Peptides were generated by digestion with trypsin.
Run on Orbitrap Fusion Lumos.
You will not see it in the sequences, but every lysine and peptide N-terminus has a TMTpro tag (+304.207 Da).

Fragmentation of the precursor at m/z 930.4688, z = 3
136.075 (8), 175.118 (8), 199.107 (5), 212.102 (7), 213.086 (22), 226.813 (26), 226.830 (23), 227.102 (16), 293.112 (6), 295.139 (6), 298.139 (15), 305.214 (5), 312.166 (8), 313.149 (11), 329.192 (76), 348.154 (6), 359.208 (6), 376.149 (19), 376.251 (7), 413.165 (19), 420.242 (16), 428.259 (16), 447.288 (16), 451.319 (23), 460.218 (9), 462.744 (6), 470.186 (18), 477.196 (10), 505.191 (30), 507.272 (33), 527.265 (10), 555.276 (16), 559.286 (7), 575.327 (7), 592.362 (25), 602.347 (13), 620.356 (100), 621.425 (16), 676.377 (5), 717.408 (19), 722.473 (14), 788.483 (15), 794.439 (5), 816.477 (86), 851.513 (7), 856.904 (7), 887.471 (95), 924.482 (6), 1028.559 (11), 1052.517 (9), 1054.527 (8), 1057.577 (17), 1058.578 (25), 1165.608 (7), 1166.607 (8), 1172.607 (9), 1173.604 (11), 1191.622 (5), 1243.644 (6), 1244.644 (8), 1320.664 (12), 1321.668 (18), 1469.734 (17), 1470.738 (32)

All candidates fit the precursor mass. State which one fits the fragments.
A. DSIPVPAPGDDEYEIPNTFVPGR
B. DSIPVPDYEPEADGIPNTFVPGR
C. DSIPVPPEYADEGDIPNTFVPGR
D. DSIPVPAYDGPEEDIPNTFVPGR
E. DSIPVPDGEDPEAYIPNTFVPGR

B: DSIPVPDYEPEADGIPNTFVPGR.

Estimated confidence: very strong
Peak annotations: 620.356 b3; 887.471 y8; 816.477 b5; 329.192 y3; 507.272 b2; 505.191 int. PDYE; 592.362 a3; 213.086 int. PD; 413.165 int. PEAD; 376.149 int. PDY; 717.408 b4; 470.186 int. PEADG; 1321.668 b9 13C; 1057.577 y10; 1469.734 y14; 420.242 b1; 227.102 int. EP; 428.259 y4; 788.483 a5; 298.139 int. PEA; 602.347 b3-H2O; 1320.664 b9; 1028.559 b7; 313.149 int. PNT; 1173.604 b8-H2O; 1172.607 y11; 460.218 int. PNTF; 175.118 y1; 1244.644 y12 13C; 136.075 Y immonium; 312.166 y3-NH3; 212.102 int. PN; 575.327 y5; 559.286 int. PNTFV; 295.139 int. PNT-H2O; 293.112 int. YE; 1243.644 y12; 199.107 int. EP-CO; 676.377 y6; 1191.622 b8; 305.214 intact tag